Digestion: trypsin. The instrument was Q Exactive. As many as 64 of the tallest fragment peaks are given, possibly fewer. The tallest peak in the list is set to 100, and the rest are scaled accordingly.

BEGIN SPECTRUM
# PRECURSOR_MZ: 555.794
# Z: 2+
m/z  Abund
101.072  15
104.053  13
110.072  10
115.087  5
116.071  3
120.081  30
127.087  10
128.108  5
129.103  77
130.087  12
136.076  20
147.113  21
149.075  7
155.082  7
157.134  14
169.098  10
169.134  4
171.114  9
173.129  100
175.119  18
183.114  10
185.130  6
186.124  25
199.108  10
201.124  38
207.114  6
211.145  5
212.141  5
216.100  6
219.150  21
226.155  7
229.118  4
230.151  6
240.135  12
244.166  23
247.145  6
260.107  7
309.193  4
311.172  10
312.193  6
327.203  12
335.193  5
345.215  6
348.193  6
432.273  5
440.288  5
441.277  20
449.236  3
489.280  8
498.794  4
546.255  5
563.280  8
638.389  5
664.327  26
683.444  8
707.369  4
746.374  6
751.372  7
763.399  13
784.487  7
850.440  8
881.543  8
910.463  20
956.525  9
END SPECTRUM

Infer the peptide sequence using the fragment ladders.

Neutral mass 1109.573 Da (precursor m/z 555.794, 2+).

y ions: C-terminus first, starting mass water plus a proton (19.018):
y1 147.113: +128.095 = K
y3 335.193: +188.080 = possibly G + M, or S + T
y4 449.236: +114.043 = N
y5 563.280: +114.044 = N
y6 664.327: +101.047 = T
y7 763.399: +99.072 = V
y8 910.463: +147.064 = F
Spacing between the final y ion and MH+: 200.12 = possibly L/I + S, or T + V

Reading from the N-terminal end, the b series starts at a proton (1.007):
b2 201.124: +200.117 = possibly L/I + S, or T + V
b3 348.193: +147.069 = F

So far the sequence reads <gap 200.117>FVTNN<gap 188.080>K, with masses in place of the unread parts.

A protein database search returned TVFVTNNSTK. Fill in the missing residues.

TV weighs 200.116, for the gap of 200.117.
ST weighs 188.080, for the gap of 188.080.
The peptide's calculated mass is 1109.572 Da.

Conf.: near certain
Assignments:
a2: 173.13
y1-H2O: 129.10
b2: 201.12
immonium F: 120.08
y6: 664.33
y1: 147.11
y8: 910.46
y7: 763.40
y1-NH3: 130.09
b2-H2O: 183.11
y5: 563.28
y7-NH3: 746.37
b3: 348.19
y2-H2O: 230.15
y3: 335.19
y5-NH3: 546.26
y4: 449.24